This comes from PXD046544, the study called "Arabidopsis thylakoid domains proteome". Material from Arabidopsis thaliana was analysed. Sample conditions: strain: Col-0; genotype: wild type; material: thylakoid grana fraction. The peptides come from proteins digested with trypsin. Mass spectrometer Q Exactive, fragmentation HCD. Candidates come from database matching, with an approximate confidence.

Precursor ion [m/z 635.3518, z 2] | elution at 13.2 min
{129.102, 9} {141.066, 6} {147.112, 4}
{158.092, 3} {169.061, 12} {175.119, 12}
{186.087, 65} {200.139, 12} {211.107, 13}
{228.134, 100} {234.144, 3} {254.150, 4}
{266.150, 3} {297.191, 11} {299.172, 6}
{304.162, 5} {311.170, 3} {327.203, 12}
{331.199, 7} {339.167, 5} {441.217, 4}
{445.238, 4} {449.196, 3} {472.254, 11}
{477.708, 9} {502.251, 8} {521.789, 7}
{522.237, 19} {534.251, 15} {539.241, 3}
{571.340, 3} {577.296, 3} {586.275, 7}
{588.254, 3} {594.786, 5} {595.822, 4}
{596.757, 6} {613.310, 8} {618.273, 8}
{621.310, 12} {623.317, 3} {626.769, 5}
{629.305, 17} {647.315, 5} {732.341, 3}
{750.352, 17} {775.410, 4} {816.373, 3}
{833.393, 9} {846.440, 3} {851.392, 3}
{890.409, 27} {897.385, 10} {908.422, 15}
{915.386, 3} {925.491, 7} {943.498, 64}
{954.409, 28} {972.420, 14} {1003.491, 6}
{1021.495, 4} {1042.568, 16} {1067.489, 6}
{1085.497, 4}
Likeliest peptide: VQVPAKW[+15.9949]NPSK
Match probability: 90%
Chemical formula: C58H92N16O16
Monoisotopic mass: 1268.6877 Da
Precursor mass error: +1.0 ppm
Explained intensity: 45%
Cleavages seen: 9 of 10
Neutral mass: 1268.689 Da
Residues the ladder does not order: V1-Q2
Interpreted peaks:
{129.102, 9}(y1-H2O+) {141.066, 6}(unassigned) {147.112, 4}(y1+)
{158.092, 3}(unassigned) {169.061, 12}(unassigned) {175.119, 12}(unassigned)
{186.087, 65}(unassigned) {200.139, 12}(a2+) {211.107, 13}(b2-NH3+)
{228.134, 100}(b2+) {234.144, 3}(y2+) {254.150, 4}(unassigned)
{266.150, 3}(unassigned) {297.191, 11}(internal PAK) {299.172, 6}(unassigned)
{304.162, 5}(unassigned) {311.170, 3}(unassigned) {327.203, 12}(b3+)
{331.199, 7}(y3+) {339.167, 5}(unassigned) {441.217, 4}(unassigned)
{445.238, 4}(y4+) {449.196, 3}(unassigned) {472.254, 11}(y8++)
{477.708, 9}(unassigned) {502.251, 8}(unassigned) {521.789, 7}(y9++)
{522.237, 19}(unassigned) {534.251, 15}(unassigned) {539.241, 3}(unassigned)
{571.340, 3}(unassigned) {577.296, 3}(y10-NH3++) {586.275, 7}(unassigned)
{588.254, 3}(unassigned) {594.786, 5}(unassigned) {595.822, 4}(unassigned)
{596.757, 6}(unassigned) {613.310, 8}(internal PAKW[+15.9949]N) {618.273, 8}(unassigned)
{621.310, 12}(unassigned) {623.317, 3}(unassigned) {626.769, 5}(unassigned)
{629.305, 17}(y5-H2O+) {647.315, 5}(y5+) {732.341, 3}(unassigned)
{750.352, 17}(unassigned) {775.410, 4}(y6+) {816.373, 3}(unassigned)
{833.393, 9}(unassigned) {846.440, 3}(y7+) {851.392, 3}(unassigned)
{890.409, 27}(unassigned) {897.385, 10}(unassigned) {908.422, 15}(unassigned)
{915.386, 3}(unassigned) {925.491, 7}(y8-H2O+) {943.498, 64}(y8+)
{954.409, 28}(unassigned) {972.420, 14}(unassigned) {1003.491, 6}(unassigned)
{1021.495, 4}(unassigned) {1042.568, 16}(y9+) {1067.489, 6}(unassigned)
{1085.497, 4}(unassigned)